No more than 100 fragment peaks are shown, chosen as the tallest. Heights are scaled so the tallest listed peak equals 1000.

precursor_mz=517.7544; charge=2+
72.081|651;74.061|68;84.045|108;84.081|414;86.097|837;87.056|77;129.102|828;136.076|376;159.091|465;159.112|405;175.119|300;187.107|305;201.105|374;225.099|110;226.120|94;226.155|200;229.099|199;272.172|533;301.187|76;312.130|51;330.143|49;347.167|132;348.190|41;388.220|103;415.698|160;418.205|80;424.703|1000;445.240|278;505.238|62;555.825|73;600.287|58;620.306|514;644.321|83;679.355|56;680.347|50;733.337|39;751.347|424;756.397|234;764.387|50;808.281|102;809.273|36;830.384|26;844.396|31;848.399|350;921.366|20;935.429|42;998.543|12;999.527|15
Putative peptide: VSPMTMSGPK [0.99]
Mods: none | Molecular formula: C43H75N11O14S2 | Calculated monoisotopic mass: 1033.4936 Da | Explained intensity: 53% | Bond coverage: 6 of 9 | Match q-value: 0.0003 | Organism: Mus musculus | Neutral mass: 1033.494 Da
Ions assigned:
301.187 y3
388.220 y4
620.306 y6
751.347 y7
848.399 y8
424.703 y8^2
935.429 y9
187.107 b2
129.102 y1-H2O
226.155 y2-H2O
733.337 y7-H2O
830.384 y8-H2O
415.698 y8-H2O^2
159.112 a2
72.081 imm. V
74.061 imm. T
84.081 imm. K-NH3

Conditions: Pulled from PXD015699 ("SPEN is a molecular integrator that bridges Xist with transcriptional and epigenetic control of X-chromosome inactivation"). The specimen is from Mus musculus. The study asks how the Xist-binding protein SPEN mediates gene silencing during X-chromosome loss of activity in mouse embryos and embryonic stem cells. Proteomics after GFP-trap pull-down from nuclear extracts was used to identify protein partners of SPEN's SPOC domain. Protease for the digest: trypsin. MS instrument: Q Exactive HF-X | fragmentation: HCD.